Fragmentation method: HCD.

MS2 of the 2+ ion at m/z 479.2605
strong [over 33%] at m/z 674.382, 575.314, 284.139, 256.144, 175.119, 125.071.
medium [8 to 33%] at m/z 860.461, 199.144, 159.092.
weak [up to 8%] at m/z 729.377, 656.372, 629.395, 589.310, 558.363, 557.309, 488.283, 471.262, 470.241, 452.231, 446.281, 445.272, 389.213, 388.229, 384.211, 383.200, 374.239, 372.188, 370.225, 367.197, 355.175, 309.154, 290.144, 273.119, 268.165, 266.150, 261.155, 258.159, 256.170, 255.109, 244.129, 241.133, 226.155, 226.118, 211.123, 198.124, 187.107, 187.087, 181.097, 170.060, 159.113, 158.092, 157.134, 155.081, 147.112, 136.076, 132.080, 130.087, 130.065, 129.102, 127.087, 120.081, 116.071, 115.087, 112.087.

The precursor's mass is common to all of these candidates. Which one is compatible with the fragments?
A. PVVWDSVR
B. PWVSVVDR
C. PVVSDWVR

B, i.e. PWVSVVDR. Looking at matched b and y ions, we get 2 for A, 9 for B and 2 for C.

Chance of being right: 99%
Ions assigned:
Imm-R-NH3	112.09
y_1-NH3	158.09
Imm-W	159.09
internal VS-CO	159.11
y_1	175.12
internal VS	187.11
internal VV	199.14
a_2	256.14
y_2-NH3	273.12
b_2	284.14
y_2	290.14
y_3-NH3	372.19
y_3	389.21
b_4-H2O	452.23
b_4	470.24
y_4	488.28
y_5-H2O	557.31
y_5	575.31
y_6-H2O	656.37
y_6	674.38
y_7	860.46